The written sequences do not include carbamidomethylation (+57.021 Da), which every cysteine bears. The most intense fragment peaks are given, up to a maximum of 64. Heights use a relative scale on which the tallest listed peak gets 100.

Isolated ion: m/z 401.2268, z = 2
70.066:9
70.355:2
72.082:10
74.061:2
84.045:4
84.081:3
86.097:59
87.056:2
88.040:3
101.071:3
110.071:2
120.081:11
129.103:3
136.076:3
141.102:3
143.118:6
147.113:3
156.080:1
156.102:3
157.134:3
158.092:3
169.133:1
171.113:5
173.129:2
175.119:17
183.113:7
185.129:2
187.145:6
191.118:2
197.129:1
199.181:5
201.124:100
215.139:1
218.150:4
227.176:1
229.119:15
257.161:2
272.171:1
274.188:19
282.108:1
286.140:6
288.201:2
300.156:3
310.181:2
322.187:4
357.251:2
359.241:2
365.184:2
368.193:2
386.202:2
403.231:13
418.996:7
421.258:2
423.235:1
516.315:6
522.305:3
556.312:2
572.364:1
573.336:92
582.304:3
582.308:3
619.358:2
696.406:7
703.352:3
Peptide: DLGIEVR, 50% / DLGLEVR, 50%
These differ only by I and L, which have the same mass.
Fragment assignments (first sequence): 201.124: a2; 573.336: y5; 86.097: imm(L/I); 274.188: y2; 175.119: y1; 229.119: b2; 403.231: y3; 72.082: imm(V); 516.315: y4; 286.140: b3; 143.118: internal LG-CO; 171.113: internal LG; 84.045: imm(E-H2O); 88.040: a1; 300.156: internal GIE; 158.092: y1-NH3; 386.202: y3-NH3; 257.161: y2-NH3; 556.312: y5-NH3

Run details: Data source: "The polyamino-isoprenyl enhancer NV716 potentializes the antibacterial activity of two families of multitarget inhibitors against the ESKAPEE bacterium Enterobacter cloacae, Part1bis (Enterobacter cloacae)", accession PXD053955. The biological source of the sample is Enterobacter cloacae. Conditions of this sample: strain: ATCC 23355; material: cell lysate; extract: streptavidin enrichment of click-labelled proteins. Proteins were digested with trypsin. The instrument in this experiment was Q Exactive Plus. Where isotope peaks gave a fragment's charge, it was converted to its singly charged m/z.